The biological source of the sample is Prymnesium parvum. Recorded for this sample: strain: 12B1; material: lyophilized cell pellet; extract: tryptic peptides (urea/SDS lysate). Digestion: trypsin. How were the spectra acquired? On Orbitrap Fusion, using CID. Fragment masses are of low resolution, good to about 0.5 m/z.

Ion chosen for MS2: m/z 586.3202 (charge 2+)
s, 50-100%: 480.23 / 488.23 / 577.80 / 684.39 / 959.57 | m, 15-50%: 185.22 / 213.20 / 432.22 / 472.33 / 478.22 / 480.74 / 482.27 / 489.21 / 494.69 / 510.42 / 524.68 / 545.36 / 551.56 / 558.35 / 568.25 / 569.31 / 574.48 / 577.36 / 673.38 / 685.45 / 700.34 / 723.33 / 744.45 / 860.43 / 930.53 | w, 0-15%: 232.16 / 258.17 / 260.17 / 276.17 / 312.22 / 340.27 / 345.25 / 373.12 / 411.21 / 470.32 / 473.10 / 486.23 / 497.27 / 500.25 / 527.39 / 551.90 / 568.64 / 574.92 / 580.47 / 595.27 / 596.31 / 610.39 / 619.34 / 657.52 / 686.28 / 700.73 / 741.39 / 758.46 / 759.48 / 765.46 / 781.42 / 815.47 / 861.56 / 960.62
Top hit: IVVC[+57.0215]IVPDEK (confidence 0.99)
Molecular formula: C52H90N12O16S; Mass error: -5.1 ppm; Intensity explained: 45%; Bond coverage: 6 of 9; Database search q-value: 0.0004; Protein match: Piwi domain-containing protein (AB1Y20_010261, A0AB34K8Z3); Protein's organism: Prymnesium parvum; Precursor neutral mass: 1170.626 Da; Stretches of unproven order: I1-V2, I5-V6, E9-K10
Peak assignments: y_2+ 276.17, y_4+ 488.23, y_6+ 700.34, y_7+ 860.43, y_8+ 959.57, y_8++ 480.23, b_2+ 213.20, b_3+ 312.22, b_4+ 472.33, b_6+ 684.39, b_7+ 781.42, y_2-H2O+ 258.17, a_2+ 185.22, parent-H2O++ 577.80, y_4+ iso1 489.21, b_6+ iso1 685.45, y_7+ iso1 861.56, y_8+ iso1 960.62